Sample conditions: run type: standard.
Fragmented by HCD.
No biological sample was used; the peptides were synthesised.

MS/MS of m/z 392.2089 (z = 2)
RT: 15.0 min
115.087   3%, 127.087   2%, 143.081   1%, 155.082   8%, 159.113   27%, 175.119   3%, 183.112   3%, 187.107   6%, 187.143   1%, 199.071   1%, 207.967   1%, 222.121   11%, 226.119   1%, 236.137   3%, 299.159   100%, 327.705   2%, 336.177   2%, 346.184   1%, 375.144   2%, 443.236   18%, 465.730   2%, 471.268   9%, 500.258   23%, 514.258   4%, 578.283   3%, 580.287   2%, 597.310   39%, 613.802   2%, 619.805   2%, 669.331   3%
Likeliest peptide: SVPGPGNR (confident)
Modifications: none
Explained intensity: 84%
Bonds covered: 5 of 7
Precursor neutral mass: 782.403 Da
Stretches of unproven order: S1-V2, G6-N7
Assignments: 299.159 y6++, 597.310 y6+, 159.113 a2+, 500.258 y5+, 443.236 y4+, 222.121 y4++, 155.082 int PG, 187.107 b2+, 175.119 y1+, 127.087 int PG-CO, 580.287 y6-NH3+, 346.184 y3+